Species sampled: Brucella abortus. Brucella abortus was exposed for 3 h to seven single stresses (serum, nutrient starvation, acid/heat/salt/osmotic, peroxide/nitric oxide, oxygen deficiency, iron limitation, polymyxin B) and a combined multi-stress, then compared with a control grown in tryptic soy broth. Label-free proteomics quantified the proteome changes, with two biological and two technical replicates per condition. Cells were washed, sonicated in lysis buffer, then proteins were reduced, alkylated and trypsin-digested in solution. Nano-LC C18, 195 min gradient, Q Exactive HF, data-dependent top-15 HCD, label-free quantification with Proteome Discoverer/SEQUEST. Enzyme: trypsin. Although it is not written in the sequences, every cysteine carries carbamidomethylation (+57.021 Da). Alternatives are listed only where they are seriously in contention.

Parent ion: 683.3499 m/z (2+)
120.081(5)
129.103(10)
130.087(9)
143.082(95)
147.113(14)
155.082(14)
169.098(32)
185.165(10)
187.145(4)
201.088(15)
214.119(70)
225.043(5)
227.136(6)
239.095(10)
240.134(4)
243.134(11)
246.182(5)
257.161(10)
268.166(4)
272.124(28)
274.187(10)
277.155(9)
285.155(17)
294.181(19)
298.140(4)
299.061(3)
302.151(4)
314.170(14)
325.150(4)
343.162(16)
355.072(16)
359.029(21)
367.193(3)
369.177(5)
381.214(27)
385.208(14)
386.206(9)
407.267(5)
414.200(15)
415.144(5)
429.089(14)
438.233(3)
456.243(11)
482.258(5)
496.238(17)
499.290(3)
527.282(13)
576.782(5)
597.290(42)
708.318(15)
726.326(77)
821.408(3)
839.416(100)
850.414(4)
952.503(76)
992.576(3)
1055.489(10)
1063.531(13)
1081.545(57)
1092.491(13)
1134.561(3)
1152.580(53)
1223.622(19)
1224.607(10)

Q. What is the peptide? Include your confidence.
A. AAAAELIETDSFK
How sure: confident, 99%
Competing matches: none

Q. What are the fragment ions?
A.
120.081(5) imm(F)
129.103(10) y1-H2O
130.087(9) y1-NH3
143.082(95) b2
147.113(14) y1
155.082(14) ?
169.098(32) ?
185.165(10) ?
187.145(4) ?
201.088(15) internal-AE
214.119(70) b3
225.043(5) ?
227.136(6) ?
239.095(10) ?
240.134(4) ?
243.134(11) internal-EL
246.182(5) ?
257.161(10) a4
268.166(4) ?
272.124(28) internal-AAE
274.187(10) ?
277.155(9) y2-NH3
285.155(17) b4
294.181(19) y2
298.140(4) ?
299.061(3) ?
302.151(4) ?
314.170(14) internal-AEL
325.150(4) ?
343.162(16) internal-AAAE
355.072(16) ?
359.029(21) ?
367.193(3) ?
369.177(5) ?
381.214(27) y3
385.208(14) internal-AAEL
386.206(9) a5
407.267(5) ?
414.200(15) b5
415.144(5) ?
429.089(14) ?
438.233(3) ?
456.243(11) ?
482.258(5) ?
496.238(17) y4
499.290(3) a6
527.282(13) b6
576.782(5) ?
597.290(42) y5
708.318(15) y6-H2O
726.326(77) y6
821.408(3) y7-H2O
839.416(100) y7
850.414(4) ?
952.503(76) y8
992.576(3) ?
1055.489(10) ?
1063.531(13) y9-H2O
1081.545(57) y9
1092.491(13) ?
1134.561(3) y10-H2O
1152.580(53) y10
1223.622(19) y11
1224.607(10) ?

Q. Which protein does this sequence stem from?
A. RepB, replication protein RepB (BruAb2_1139, Q576C6), residues 231 to 243.